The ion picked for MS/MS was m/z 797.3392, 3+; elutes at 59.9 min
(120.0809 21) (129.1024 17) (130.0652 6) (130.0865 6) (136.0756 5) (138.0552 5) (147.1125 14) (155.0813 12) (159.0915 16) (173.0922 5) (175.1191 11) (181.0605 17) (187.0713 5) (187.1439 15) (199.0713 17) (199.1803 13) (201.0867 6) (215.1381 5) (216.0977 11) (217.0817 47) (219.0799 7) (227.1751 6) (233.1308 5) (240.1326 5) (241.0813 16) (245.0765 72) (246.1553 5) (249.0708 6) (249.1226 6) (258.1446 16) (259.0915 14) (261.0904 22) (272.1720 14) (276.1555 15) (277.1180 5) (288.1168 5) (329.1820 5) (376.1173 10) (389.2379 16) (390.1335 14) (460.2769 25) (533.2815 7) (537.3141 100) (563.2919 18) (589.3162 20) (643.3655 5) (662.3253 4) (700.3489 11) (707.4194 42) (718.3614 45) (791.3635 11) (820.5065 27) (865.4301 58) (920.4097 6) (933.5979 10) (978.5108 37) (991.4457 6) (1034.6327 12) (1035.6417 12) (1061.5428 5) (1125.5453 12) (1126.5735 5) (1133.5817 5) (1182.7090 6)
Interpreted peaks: 120.0809 -> immonium F | 129.1024 -> y1-H2O | 130.0865 -> y1-NH3 | 147.1125 -> y1 | 159.0915 -> immonium W | 173.0922 -> int(EA-CO) | 201.0867 -> int(EA) | 217.0817 -> a2 | 219.0799 -> int(AM(+15.99)) | 241.0813 -> int(EE-H2O) | 245.0765 -> b2 | 249.1226 -> int(FE-CO) | 258.1446 -> y2-H2O | 259.0915 -> int(EE) | 261.0904 -> int(EM) | 276.1555 -> y2 | 277.1180 -> int(FE) | 288.1168 -> int(ASE) | 376.1173 -> b3 | 389.2379 -> y3 | 390.1335 -> int(EME) | 460.2769 -> y4 | 589.3162 -> y5 | 700.3489 -> y6-H2O | 718.3614 -> y6 | 865.4301 -> y7 | 978.5108 -> y8 | 1061.5428 -> y9-CH4SO | 1125.5453 -> y9
Proposed sequence: DEMEEWSASEAM(+15.99)LFEEALEK
Probability correct: 0.99
Alternative assignments: nothing close
PTMs: oxidation on M12
Elemental formula: C102H152N22O40S2
Share of listed intensity explained: 56%
Bonds covered: 11 of 19
Source protein: Metastasis-associated protein MTA2 (MTA2, O94776)
Residues whose order the peaks leave open: D1-E2, E4-A11

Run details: The material is from Homo sapiens. The digest was prepared with trypsin. Spectra were acquired by HCD fragmentation.